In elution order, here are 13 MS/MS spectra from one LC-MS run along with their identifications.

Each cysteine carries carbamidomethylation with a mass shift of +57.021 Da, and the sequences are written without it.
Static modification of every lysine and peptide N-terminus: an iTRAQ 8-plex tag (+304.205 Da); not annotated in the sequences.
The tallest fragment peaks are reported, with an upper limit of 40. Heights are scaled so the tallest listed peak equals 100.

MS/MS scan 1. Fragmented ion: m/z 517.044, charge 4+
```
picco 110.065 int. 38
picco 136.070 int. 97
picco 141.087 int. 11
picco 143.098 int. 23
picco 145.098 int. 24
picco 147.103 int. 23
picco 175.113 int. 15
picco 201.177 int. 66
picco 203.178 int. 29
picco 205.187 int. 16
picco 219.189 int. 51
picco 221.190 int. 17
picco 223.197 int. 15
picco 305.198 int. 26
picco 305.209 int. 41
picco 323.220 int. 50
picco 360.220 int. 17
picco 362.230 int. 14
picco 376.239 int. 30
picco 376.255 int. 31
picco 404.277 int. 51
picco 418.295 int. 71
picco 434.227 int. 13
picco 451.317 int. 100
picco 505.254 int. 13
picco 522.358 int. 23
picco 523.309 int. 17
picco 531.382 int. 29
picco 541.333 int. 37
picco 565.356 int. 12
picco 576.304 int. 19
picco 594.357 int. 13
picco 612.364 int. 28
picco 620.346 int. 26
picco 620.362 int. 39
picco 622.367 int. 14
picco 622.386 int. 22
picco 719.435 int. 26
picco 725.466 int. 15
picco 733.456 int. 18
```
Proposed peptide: LLANEGDTVEPGNK
Probability: 0.90
Molecular formula: C75[13C]14H149N23[15N]2O30
Monoisotopic mass: 2064.1313 Da
Order taken from the database: A3-E10
Labelled peaks:
tag ion: 305.21
y4^2+: 360.22
b1: 418.30
y1: 451.32
b2: 531.38
y2: 565.36
y3: 622.39
y4: 719.44

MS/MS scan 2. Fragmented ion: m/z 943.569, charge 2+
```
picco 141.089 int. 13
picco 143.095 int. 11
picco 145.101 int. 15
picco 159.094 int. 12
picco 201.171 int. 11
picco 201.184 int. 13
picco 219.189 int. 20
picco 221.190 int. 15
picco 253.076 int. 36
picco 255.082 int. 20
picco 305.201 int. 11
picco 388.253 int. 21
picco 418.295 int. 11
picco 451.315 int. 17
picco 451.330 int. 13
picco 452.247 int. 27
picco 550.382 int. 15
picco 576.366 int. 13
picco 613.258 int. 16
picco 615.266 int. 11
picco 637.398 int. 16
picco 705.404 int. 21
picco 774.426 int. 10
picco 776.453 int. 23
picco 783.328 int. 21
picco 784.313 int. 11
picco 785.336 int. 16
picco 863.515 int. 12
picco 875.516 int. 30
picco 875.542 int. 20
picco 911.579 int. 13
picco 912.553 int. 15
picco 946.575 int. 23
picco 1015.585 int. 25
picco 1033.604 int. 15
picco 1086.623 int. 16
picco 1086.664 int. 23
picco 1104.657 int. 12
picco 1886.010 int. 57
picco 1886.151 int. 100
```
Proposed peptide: M(+15.99)PNIYNALVVK
Probability: 0.90
Molecular formula: C72[13C]14H144N20[15N]2O22S
Monoisotopic mass: 1885.0957 Da
Order taken from the database: P2-V9
Labelled peaks:
y1: 451.32
b1: 452.25
y2: 550.38

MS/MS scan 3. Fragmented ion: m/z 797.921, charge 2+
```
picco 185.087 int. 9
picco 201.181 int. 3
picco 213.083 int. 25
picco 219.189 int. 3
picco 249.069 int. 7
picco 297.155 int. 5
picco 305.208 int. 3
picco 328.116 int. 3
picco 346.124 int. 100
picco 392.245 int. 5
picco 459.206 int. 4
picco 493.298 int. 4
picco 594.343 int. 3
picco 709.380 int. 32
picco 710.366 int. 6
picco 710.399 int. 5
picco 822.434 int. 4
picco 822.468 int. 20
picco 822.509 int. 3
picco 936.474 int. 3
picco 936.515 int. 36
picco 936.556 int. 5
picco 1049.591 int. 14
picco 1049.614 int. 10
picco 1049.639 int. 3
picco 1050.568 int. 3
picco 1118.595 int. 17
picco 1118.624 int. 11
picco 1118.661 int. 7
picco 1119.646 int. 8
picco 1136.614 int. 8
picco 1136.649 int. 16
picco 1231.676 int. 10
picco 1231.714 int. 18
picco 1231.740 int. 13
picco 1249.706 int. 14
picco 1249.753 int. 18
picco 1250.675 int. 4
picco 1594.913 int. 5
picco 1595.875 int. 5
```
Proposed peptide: STTDINISLPDD
Probability: 0.99
Molecular formula: C60[13C]7H111N16[15N]O27
Monoisotopic mass: 1593.8041 Da
Order taken from the database: I5-I7
Labelled peaks:
y2: 249.07
y3-18: 328.12
y3: 346.12
b1: 392.25
y4: 459.21
b2: 493.30
b3: 594.34
b4: 709.38
b7: 1049.59
b8-18: 1118.60
b8: 1136.61
b9-18: 1231.68
b9: 1249.71

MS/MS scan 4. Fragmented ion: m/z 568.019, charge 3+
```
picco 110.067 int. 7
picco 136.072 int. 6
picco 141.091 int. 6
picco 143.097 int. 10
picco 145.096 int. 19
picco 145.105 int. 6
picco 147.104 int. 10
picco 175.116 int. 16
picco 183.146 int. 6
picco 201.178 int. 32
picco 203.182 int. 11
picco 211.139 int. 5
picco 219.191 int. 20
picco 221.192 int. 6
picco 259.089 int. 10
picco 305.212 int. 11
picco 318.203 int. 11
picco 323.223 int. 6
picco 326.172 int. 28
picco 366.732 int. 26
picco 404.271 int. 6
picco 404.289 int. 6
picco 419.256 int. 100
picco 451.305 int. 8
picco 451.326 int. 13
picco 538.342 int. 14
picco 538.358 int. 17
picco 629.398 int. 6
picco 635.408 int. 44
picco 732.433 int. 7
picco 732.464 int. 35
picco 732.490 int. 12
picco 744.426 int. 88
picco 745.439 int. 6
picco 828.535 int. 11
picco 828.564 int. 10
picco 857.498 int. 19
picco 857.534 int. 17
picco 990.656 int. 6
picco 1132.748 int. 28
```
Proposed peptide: NPLDLLPPSK
Probability: 0.99
Molecular formula: C64[13C]14H132N18[15N]2O21
Monoisotopic mass: 1701.0286 Da
Order taken from the database: P2-L3
Labelled peaks:
y3^2+: 318.20
internal PLD: 326.17
y4^2+: 366.73
b1: 419.26
y1: 451.33
y2: 538.36
b3: 629.40
y3: 635.41
y4: 732.46
b4: 744.43
y5-17: 828.54
b5: 857.50

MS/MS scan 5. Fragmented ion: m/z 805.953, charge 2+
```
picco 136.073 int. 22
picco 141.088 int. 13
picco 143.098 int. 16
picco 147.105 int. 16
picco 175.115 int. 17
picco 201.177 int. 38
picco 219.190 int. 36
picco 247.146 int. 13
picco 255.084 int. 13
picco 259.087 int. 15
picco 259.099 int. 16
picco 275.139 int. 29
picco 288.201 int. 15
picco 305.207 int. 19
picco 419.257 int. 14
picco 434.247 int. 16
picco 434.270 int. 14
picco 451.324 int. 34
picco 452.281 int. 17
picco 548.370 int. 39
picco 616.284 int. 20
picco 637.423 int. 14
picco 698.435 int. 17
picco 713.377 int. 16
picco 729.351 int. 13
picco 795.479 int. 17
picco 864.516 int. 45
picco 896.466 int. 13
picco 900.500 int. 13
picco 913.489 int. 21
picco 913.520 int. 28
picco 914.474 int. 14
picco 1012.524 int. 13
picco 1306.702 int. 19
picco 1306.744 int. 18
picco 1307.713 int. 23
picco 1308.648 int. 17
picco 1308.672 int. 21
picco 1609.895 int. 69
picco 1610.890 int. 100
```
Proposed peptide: FFVPPSEQSLR
Probability: 0.90
Molecular formula: C68[13C]7H115N18[15N]O20
Monoisotopic mass: 1609.8771 Da
Order taken from the database: P5-S9, L10-R11
Labelled peaks:
y2: 288.20
b1: 452.28
b4: 795.48
y8: 913.49
y9: 1012.52
p: 1610.89

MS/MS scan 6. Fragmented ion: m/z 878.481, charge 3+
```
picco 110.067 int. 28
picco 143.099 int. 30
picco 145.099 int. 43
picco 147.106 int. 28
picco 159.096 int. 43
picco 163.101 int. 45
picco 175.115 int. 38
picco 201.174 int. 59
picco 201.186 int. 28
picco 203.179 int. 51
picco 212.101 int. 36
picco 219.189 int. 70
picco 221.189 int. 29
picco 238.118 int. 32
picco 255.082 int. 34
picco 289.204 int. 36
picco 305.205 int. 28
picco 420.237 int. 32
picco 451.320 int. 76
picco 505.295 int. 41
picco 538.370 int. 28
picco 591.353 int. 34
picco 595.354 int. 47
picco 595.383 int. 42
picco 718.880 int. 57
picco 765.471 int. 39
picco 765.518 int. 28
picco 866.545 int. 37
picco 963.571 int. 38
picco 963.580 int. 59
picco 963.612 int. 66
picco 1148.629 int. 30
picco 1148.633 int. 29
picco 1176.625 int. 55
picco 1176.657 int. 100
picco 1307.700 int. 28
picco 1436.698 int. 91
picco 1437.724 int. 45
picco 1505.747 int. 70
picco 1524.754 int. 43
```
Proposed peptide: FRPPSASEMESFPTGLGSK
Probability: 0.90
Molecular formula: C103[13C]14H185N29[15N]2O35S
Monoisotopic mass: 2632.3780 Da
Species: Arachis hypogaea
Order taken from the database: F1-E8, M9-E10, S11-F12, P13-T14, G15-L16, G17-S18
Labelled peaks:
y1: 451.32
b2-17: 591.35
y3: 595.38
y5: 765.47
y7: 963.58
a8: 1148.63
b8: 1176.63
b10: 1436.70
b11-18: 1505.75

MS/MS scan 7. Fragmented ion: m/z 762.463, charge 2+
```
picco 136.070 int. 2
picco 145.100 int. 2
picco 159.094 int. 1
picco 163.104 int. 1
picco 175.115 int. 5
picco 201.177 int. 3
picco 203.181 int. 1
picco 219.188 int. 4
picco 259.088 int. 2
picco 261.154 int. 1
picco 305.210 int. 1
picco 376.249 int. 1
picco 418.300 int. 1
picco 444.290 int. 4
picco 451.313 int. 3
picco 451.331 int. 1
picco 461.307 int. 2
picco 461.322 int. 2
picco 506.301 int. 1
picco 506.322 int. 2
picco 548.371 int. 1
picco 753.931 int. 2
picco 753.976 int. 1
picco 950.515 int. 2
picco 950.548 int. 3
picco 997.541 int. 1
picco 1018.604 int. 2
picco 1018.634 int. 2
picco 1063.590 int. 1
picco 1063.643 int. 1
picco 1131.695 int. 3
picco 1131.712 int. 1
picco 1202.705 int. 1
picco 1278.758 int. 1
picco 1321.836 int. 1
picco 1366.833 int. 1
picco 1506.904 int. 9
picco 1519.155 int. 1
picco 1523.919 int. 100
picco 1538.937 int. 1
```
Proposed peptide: RIPFAELFAR
Probability: 0.90
Molecular formula: C65[13C]7H114N19[15N]O16
Monoisotopic mass: 1522.8927 Da
Order taken from the database: P3-E6, A9-R10
Labelled peaks:
b1: 461.31
y4: 506.30
p-17^2+: 753.93
y8: 950.52
b6: 1018.60
y9: 1063.59
b7: 1131.70
b8: 1278.76

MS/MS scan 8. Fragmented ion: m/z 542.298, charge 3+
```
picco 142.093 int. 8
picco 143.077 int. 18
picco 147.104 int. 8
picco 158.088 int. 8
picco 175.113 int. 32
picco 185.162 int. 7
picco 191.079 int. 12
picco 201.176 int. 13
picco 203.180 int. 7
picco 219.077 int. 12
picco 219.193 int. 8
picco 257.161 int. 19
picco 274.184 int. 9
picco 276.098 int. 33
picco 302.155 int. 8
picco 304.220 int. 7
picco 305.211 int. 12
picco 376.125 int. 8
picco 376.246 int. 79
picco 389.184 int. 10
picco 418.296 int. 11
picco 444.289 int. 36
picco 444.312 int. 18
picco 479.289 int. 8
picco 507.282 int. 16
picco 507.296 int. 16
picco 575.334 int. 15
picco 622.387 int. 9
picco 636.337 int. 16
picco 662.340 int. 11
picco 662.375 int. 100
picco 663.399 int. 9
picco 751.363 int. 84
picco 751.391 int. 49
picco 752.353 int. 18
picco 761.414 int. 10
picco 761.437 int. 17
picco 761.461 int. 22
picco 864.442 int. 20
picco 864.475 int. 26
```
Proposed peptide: AMEDLVSMGLVR
Probability: 0.99
Molecular formula: C62[13C]7H121N18[15N]O21S2
Monoisotopic mass: 1623.8631 Da
Order taken from the database: G9-L10, V11-R12
Labelled peaks:
y2-17: 257.16
y2: 274.18
internal MGL: 302.16
tag ion: 305.21
b1: 376.25
internal SMGL: 389.18
y4: 444.29
a2: 479.29
b2: 507.30
y5: 575.33
b3: 636.34
y6: 662.38
b4: 751.36
y7: 761.44
b5: 864.44

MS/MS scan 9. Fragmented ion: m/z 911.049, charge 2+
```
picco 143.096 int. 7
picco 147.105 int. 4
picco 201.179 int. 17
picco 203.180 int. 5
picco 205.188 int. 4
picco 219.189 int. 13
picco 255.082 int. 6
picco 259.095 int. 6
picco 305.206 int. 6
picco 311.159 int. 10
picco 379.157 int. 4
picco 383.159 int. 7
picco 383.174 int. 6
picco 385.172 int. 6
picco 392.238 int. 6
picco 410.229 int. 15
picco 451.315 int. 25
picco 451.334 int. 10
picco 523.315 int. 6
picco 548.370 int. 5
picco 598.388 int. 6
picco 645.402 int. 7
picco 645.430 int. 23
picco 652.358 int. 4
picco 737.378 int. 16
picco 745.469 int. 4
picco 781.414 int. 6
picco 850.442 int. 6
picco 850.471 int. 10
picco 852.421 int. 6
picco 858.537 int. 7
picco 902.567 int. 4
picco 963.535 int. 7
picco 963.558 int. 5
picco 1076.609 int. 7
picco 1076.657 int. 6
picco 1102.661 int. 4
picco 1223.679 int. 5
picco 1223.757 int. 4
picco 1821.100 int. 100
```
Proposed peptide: STEDLLLFFK
Probability: 0.99
Molecular formula: C72[13C]14H137N17[15N]2O23
Monoisotopic mass: 1820.0545 Da
Order taken from the database: T2-L5
Labelled peaks:
b1: 392.24
y1: 451.32
y2: 598.39
y3: 745.47
b5: 850.44
y4: 858.54
b6: 963.54
b7: 1076.61
b8: 1223.68

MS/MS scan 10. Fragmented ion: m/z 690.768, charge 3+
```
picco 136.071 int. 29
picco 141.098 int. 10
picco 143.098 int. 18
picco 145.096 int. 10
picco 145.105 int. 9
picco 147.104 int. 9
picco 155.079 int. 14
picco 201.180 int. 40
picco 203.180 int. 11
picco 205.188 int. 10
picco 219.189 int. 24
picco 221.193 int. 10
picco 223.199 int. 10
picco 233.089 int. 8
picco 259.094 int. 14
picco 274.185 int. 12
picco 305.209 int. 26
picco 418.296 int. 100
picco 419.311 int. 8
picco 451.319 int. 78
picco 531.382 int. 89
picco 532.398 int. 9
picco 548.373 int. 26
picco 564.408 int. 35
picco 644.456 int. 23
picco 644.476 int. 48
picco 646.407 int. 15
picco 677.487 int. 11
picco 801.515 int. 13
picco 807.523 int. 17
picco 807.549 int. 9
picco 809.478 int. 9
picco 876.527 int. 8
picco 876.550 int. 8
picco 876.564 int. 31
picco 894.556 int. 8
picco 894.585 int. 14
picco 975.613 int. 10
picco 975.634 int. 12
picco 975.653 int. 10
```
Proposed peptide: IIIYSVVDGELLK
Probability: 0.99
Molecular formula: C83[13C]14H164N20[15N]2O26
Monoisotopic mass: 2069.2598 Da
Order taken from the database: V6-E10
Labelled peaks:
b1: 418.30
y1: 451.32
b2: 531.38
y2: 564.41
b3: 644.46
y3: 677.49
b4: 807.52
b5-18: 876.55
b5: 894.56
b6-18: 975.61

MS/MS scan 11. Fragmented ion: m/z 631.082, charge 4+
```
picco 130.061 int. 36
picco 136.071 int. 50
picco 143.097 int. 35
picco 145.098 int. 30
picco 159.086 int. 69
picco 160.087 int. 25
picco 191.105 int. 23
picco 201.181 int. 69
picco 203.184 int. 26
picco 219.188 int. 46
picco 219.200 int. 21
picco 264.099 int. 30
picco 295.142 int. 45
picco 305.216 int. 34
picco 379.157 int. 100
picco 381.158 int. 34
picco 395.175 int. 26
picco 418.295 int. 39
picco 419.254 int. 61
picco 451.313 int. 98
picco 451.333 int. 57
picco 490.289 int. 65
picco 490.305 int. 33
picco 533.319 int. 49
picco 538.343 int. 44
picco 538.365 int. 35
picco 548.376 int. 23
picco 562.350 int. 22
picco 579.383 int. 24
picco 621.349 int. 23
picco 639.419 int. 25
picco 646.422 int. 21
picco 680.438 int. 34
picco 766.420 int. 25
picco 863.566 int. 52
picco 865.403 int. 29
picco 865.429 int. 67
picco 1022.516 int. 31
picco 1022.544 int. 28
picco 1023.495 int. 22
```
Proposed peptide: NAMEDWGELYQSLTQK
Probability: 0.90
Molecular formula: C97[13C]14H173N27[15N]2O35S
Monoisotopic mass: 2520.2780 Da
Species: Arachis hypogaea
Order taken from the database: M3-D5, W6-L13
Labelled peaks:
internal YQS: 379.16
b1: 419.25
y1: 451.31
b2: 490.29
y2-17: 562.35
y2: 579.38
y3: 680.44
b5: 865.40

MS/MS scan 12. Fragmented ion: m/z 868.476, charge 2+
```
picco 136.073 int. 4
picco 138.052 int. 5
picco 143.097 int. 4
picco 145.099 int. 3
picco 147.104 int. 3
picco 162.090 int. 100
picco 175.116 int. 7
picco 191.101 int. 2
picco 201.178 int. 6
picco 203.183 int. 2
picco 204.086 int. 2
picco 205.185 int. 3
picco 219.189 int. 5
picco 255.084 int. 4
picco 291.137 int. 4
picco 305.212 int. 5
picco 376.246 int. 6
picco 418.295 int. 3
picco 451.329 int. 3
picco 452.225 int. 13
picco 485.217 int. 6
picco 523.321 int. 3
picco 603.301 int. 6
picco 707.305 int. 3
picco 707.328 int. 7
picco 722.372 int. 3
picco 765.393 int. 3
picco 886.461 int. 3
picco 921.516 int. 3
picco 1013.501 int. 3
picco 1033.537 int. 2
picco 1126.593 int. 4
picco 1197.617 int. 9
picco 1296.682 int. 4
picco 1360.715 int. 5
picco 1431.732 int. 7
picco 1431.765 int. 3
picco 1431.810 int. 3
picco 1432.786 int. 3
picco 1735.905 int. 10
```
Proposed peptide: AFYEAFVNAMIR
Probability: 0.90
Molecular formula: C74[13C]7H122N19[15N]O20S
Monoisotopic mass: 1734.9070 Da
Species: Arachis hypogaea
Order taken from the database: Y3-A5, V7-I11
Labelled peaks:
immonium Y: 136.07
y1: 175.12
tag ion: 305.21
b1: 376.25
b2: 523.32
b5: 886.46
b6: 1033.54
p: 1735.91

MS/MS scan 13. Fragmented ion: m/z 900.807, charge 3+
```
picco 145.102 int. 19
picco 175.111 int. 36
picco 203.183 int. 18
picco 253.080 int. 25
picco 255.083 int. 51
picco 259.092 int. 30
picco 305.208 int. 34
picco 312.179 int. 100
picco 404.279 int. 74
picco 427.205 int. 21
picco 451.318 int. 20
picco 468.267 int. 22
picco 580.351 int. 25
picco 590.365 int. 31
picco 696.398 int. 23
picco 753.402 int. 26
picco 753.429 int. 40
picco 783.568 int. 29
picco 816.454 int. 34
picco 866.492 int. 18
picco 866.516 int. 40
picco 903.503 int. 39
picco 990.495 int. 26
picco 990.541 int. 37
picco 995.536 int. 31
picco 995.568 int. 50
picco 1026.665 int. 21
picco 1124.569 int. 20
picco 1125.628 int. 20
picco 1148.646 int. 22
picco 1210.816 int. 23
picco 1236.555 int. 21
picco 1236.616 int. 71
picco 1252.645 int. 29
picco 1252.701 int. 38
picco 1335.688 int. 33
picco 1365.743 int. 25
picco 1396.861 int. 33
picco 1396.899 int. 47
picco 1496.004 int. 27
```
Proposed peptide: YLDGLEEQLVDMSSLLYDHR
Probability: 0.99
Molecular formula: C112[13C]7H186N29[15N]O39S
Monoisotopic mass: 2699.3419 Da
Order taken from the database: L2-D3, D11-M12, S13-Y17, H19-R20
Labelled peaks:
y2: 312.18
y3: 427.21
b1: 468.27
b3: 696.40
b4: 753.40
b5: 866.49
y8: 990.50
b6: 995.54
b7: 1124.57
y10: 1236.56
b8: 1252.65
b9: 1365.74

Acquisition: The sample originates from Arachis hypogaea. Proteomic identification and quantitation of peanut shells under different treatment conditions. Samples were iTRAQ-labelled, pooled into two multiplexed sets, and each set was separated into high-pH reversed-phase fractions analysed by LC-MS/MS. Conditions of this sample: run type: fraction series; material: shell; extract: high-pH reversed-phase peptide fraction; itraq channels: mixed treatment conditions. Proteolysis was carried out with trypsin. Run on TripleTOF 5600.